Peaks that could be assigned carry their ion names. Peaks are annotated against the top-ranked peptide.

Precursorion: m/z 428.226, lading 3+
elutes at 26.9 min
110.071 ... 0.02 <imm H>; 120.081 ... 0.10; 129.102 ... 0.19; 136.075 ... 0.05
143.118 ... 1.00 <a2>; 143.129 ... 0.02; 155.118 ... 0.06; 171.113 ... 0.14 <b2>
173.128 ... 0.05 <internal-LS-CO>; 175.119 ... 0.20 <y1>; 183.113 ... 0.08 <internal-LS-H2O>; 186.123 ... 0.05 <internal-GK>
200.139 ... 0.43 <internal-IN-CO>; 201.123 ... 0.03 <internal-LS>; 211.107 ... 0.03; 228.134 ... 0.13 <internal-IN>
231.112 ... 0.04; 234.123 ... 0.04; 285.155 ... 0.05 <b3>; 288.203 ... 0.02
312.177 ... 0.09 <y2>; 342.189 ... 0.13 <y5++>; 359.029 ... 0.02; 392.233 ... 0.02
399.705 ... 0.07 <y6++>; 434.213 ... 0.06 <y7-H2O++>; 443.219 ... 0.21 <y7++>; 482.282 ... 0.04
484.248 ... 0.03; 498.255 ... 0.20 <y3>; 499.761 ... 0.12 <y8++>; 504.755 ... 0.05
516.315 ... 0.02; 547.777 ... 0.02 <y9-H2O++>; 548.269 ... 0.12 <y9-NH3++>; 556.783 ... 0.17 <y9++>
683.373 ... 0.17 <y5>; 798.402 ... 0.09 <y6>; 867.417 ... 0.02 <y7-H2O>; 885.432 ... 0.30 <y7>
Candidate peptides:
  GINLSDGKWHR | very strong, 99%
PTMs: none | Calculated monoisotopic mass: 1281.6578 Da | Backbone bonds with an ion: 8 of 10 | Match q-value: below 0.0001

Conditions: The origin of the sample is Homo sapiens. Recorded for this sample: strain: LN308 glioblastoma cell line; material: conditioned medium (secretome); medium: serum-free DMEM; extract: ethanol-precipitated proteins, tryptic digest. Proteolytic enzyme: trypsin. Recorded with HCD fragmentation (instrument: Q Exactive).